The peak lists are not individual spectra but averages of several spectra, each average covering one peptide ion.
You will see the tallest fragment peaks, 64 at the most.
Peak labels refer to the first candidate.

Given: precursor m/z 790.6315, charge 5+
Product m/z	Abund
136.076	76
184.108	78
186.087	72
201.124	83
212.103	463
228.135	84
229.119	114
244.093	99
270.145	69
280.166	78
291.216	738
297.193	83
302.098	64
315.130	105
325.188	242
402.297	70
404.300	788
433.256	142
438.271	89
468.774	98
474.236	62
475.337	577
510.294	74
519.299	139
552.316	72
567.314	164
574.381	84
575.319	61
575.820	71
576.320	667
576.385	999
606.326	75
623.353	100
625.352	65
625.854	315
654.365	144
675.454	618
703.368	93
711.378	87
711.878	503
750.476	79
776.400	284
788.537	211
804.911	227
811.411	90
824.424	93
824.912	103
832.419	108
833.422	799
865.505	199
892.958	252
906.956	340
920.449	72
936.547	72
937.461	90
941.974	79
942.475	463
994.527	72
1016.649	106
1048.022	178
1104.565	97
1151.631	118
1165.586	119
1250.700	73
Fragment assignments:
mz,ion
136.076,imm Y
184.108,int. PN-CO
186.087,int. NA
201.124,int. VT
212.103,int. PN
228.135,int. NI
229.119,int. ID
244.093,int. NE
291.216,y1+
302.098,int. GDE
315.130,int. ANE
325.188,int. PNI
404.300,y2+
433.256,b5++
438.271,int. PNIL
468.774,b6++
475.337,y3+
510.294,b7-H2O++
519.299,b7++
552.316,int. PNILN
567.314,b8-H2O++
576.320,b8++
576.385,y4+
623.353,int. PNILNA
625.854,b9++
654.365,b10++
675.454,y5+
703.368,b11-NH3++
711.878,b11++
750.476,b4+
776.400,b12++
788.537,y6+
804.911,b13++
824.424,b14-H2O++
824.912,b14-NH3++
833.422,b14++
865.505,b5+
906.956,b15++
936.547,b6+
942.475,b16++
1016.649,y8+
1048.022,b18++
1104.565,b19++
1151.631,b8+
1250.700,b9+
Candidate peptides:
1. [+144.1021]-K[+144.1021]YGIDATNVGDEGGFAPNILNANEALDLLVTAIK[+144.1021] (confidence 0.99)
Monoisotopic mass: 3948.1210 Da
Share of listed intensity explained: 87%
Species: Plasmodium falciparum

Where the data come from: Organism: Plasmodium falciparum. The method of fragmentation was HCD.